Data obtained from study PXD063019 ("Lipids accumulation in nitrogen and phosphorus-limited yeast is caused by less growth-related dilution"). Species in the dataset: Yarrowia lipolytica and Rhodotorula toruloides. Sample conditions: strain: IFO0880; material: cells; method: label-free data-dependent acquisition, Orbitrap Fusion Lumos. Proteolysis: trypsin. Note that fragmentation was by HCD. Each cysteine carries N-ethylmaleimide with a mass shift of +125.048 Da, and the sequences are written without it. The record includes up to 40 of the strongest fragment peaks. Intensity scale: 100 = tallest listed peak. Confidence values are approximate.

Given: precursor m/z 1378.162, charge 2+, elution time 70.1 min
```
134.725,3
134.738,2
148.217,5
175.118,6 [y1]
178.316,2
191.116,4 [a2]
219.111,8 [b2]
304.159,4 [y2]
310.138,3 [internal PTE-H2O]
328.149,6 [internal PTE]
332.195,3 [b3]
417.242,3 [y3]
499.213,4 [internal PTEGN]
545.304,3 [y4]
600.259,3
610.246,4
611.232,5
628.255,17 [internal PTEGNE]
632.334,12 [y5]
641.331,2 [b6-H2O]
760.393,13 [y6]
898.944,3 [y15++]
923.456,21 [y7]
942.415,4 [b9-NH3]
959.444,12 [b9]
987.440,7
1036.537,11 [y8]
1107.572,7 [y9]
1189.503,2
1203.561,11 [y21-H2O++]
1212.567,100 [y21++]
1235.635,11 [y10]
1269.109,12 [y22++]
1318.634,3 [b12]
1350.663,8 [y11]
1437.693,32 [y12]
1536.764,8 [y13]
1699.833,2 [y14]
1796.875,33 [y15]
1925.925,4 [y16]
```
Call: AFIPTEGNEPYVSDQALYQSQIER
Confidence in the match: firm, 99%
Mods: none | Molecular formula: C122H183N31O42 | Explained intensity: 92% | Bond coverage: 18 of 23 | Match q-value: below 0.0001 | Measured neutral mass: 2754.309 Da | Residues whose order the peaks leave open: A1-F2, P4-N8